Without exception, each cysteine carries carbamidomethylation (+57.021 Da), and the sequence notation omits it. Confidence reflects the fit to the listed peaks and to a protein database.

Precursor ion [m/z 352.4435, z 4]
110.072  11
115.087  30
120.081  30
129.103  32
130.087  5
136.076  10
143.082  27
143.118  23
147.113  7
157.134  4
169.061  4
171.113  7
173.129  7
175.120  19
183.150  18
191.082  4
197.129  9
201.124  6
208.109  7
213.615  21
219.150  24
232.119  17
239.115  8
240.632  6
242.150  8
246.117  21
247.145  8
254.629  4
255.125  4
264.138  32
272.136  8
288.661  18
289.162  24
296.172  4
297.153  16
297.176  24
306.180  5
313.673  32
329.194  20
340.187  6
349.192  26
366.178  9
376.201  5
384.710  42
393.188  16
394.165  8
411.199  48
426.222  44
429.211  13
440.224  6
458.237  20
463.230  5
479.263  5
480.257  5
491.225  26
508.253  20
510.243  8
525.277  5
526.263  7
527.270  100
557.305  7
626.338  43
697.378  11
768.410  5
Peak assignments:
175.120 → y1
289.162 → y2
426.222 → y3
213.615 → y3^2+
527.270 → y4
264.138 → y4^2+
626.338 → y5
313.673 → y5^2+
697.378 → y6
349.192 → y6^2+
768.410 → y7
384.710 → y7^2+
429.211 → b4
526.263 → b5
272.136 → y2-NH3
510.243 → y4-NH3
340.187 → y6-H2O^2+
376.201 → y7-NH3^2+
169.061 → b2-H2O
297.153 → b3-H2O
411.199 → b4-H2O
508.253 → b5-H2O
254.629 → b5-H2O^2+
255.125 → b5-NH3^2+
115.087 → int AA-CO
143.082 → int AA
143.118 → int AV-CO
171.113 → int AV
173.129 → int VT-CO
201.124 → int VT
239.115 → int TH
242.150 → int AAV
110.072 → imm H
Hits: {"EGKNPIAAVTHNR": 0.99}
Modified residues: none | Elemental formula: C59H99N21O19 | Calculated mass: 1405.7426 Da | Intensity explained: 64% | Bonds covered: 9 of 12 | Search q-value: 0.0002 | Observed mass: 1405.745 Da | Residues whose order the peaks leave open: E1-N4

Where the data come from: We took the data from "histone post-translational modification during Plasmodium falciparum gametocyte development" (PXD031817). Sample origin: Plasmodium falciparum 3D7. Protein cleavage by trypsin. For these measurements the instrument was Q Exactive Plus.